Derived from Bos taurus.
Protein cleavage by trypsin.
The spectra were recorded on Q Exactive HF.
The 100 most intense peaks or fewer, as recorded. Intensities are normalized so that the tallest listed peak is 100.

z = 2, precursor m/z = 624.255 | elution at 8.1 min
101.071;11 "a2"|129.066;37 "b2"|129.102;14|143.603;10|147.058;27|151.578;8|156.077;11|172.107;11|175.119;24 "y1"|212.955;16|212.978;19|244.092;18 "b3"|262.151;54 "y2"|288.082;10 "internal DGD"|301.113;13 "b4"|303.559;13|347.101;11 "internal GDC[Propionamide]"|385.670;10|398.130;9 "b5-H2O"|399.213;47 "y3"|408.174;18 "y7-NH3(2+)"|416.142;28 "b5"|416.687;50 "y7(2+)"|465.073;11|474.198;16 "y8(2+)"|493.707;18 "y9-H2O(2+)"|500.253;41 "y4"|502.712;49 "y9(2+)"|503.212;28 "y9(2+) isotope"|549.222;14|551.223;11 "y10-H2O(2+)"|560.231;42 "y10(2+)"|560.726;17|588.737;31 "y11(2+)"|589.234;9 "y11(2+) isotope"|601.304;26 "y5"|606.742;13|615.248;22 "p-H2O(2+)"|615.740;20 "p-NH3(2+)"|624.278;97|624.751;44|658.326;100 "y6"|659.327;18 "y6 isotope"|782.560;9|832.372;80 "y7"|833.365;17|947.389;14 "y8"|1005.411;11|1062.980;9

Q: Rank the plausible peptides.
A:
1. AGDGDC[Propionamide]GTTHSR - 0.99

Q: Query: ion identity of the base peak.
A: The ion y6 gives the peak at m/z 658.326; it corresponds to the last 6 residues (GTTHSR), charge 1+.